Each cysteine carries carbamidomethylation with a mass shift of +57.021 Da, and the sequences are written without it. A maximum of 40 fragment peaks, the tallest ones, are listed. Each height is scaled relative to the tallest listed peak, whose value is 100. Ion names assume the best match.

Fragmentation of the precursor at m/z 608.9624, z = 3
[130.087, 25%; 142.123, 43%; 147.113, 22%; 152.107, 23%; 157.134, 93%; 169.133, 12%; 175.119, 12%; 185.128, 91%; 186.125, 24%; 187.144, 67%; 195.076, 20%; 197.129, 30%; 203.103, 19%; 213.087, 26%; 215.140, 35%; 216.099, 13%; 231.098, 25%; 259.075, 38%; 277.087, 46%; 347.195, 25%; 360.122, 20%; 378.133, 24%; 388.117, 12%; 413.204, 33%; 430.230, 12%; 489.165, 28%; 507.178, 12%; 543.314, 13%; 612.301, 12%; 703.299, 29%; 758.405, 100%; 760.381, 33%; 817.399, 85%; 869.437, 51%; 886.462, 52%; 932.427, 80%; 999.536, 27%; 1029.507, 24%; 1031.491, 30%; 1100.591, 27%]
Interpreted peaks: no ion series assigned
Best hit: no peptide assigned

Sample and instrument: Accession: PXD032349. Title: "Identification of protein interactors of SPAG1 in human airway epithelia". Sample: Homo sapiens. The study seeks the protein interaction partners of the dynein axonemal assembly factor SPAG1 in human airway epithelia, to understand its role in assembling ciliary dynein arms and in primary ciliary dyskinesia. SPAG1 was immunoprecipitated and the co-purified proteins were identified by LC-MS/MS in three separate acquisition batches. Protein digestion was performed with trypsin. Which instrument and fragmentation? Q Exactive HF and HCD.